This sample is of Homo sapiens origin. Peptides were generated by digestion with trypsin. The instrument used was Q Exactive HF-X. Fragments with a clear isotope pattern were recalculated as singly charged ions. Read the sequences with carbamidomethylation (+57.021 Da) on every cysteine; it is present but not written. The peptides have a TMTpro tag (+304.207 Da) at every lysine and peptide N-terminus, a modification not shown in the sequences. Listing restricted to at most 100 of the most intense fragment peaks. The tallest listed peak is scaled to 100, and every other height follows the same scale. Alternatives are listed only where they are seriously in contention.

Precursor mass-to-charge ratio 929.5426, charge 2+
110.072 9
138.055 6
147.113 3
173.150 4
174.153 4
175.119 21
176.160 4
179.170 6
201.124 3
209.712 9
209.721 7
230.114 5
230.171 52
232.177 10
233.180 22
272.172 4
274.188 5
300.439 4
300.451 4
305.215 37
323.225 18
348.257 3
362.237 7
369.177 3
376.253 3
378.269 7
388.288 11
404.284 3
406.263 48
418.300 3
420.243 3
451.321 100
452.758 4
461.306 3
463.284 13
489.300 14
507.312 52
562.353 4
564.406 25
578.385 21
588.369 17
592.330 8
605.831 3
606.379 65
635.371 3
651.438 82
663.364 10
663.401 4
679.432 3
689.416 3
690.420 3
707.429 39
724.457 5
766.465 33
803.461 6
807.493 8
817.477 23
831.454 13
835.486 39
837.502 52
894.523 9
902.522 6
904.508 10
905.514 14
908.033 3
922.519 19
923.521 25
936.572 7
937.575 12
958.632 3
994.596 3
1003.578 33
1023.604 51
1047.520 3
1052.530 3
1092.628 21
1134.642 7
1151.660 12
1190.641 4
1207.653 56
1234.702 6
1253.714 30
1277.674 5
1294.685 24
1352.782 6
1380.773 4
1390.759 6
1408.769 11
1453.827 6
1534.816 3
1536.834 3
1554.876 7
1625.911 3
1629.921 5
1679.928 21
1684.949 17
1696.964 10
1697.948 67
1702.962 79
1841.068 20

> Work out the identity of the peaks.
451.321  y1 +K
564.406  y2 +L
651.438  y3 +S
766.465  y4 +D
837.502  y5 +A
936.572  y6 +V
1023.604  y7 +S
1151.660  y8 +Q
406.263  b1 +T
507.312  b2 +T
606.379  b3 +V
707.429  b4 +T
835.486  b5 +Q
922.519  b6 +S
1092.628  b8 +VA
1207.653  b9 +D
1294.685  b10 +S
1134.642  y8-NH3
1234.702  y9-H2O
489.300  b2-H2O
588.369  b3-H2O
689.416  b4-H2O
817.477  b5-H2O
904.508  b6-H2O
1003.578  b7-H2O
378.269  a1
578.385  a3
679.432  a4
807.493  a5
894.523  a6
201.124  internal TV
230.114  internal TQ
305.215  intact tag

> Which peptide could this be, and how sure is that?
TTVTQSVADSLK
Match confidence: 99%